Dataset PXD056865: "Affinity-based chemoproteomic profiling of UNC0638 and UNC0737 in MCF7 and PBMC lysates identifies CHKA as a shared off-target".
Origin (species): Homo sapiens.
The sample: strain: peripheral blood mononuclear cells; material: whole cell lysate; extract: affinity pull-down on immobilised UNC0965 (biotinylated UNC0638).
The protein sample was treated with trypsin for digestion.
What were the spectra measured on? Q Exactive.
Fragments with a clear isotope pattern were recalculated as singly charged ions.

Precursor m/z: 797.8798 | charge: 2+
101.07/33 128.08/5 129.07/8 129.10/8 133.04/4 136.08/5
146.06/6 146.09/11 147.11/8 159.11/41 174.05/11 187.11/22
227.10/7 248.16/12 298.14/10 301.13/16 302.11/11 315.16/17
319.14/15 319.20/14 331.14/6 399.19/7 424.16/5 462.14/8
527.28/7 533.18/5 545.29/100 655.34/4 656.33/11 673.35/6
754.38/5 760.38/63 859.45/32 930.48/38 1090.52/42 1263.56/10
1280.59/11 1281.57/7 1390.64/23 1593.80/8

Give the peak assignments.
147.11 (y_1) | 248.16 (y_2) | 319.20 (y_3) | 545.29 (y_5) | 673.35 (y_6) | 760.38 (y_7) | 859.45 (y_8) | 930.48 (y_9) | 1090.52 (y_10) | 1280.59 (y_11) | 187.11 (b_2) | 315.16 (b_3) | 129.10 (y_1-H2O) | 527.28 (y_5-H2O) | 655.34 (y_6-H2O) | 656.33 (y_6-NH3) | 1263.56 (y_11-NH3) | 1390.64 (y_12-H2O) | 298.14 (b_3-NH3) | 159.11 (a_2) | 227.10 (internal PE) | 319.14 (internal QW(kyn)) | 331.14 (internal C(cam)AV) | 399.19 (internal PEAT) | 101.07 (Q immonium) | 133.04 (C(cam) immonium)

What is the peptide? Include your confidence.
SVQW(kyn)C(cam)AVSQPEATK
How sure: 90%

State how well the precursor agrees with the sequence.
The deviation from the calculated m/z of 797.8801 is -0.4 ppm.

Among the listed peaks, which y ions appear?
y1, y2, y3, y5, y6, y7, y8, y9, y10 and y11.